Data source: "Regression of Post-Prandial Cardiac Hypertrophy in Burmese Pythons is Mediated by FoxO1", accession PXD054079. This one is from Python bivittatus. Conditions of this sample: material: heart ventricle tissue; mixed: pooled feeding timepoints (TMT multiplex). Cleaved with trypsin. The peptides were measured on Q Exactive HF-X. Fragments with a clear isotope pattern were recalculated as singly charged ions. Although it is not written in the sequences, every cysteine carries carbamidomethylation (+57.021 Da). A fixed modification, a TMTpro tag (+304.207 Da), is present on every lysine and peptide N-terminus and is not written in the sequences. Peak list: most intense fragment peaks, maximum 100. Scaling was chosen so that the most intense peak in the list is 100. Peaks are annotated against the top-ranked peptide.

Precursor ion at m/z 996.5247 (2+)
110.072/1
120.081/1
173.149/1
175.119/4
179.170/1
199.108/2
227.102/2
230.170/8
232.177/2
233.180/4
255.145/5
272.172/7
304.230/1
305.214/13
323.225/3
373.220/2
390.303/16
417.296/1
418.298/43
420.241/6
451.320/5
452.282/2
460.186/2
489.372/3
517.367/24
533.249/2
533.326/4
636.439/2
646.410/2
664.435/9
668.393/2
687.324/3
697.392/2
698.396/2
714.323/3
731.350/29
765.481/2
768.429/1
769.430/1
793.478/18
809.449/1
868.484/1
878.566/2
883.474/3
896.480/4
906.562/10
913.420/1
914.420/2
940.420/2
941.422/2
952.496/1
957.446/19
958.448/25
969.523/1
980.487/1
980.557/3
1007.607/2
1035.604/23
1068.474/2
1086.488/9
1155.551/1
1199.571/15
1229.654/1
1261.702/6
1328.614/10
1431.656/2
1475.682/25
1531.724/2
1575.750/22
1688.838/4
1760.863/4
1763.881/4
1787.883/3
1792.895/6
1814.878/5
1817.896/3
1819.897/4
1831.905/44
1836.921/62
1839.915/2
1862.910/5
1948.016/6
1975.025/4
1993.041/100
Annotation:
y1 +R: 175.12
y2 +P: 272.17
y3 +T: 373.22
y4 +C: 533.25
y6 +PT: 731.35
y8 +PE: 957.45
y9 +E: 1086.49
y10 +L: 1199.57
y11 +E: 1328.61
y12 +F: 1475.68
b1 +L: 418.30
b2 +V: 517.37
b3 +F: 664.44
b4 +E: 793.48
b5 +L: 906.56
b6 +E: 1035.60
b8 +PE: 1261.70
y2-NH3: 255.15
y6-NH3: 714.32
y8-NH3: 940.42
y9-H2O: 1068.47
a1: 390.30
a2: 489.37
a3: 636.44
a4: 765.48
a5: 878.57
a6: 1007.61
internal PT: 199.11
internal EP: 227.10
internal PTCT: 460.19
immonium F: 120.08
whole tag: 305.21
y8-NH3 M+1: 941.42
Interpretation: LVFELEPEPTCTPR
Match confidence: confident
Theoretical neutral mass: 1991.0359 Da | Mass error: -0.5 ppm | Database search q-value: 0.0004 | From protein: Serine/threonine-protein kinase N2 (PKN2, A0A9F2NAP0) | Residues the ladder does not order: P7-E8, P9-T10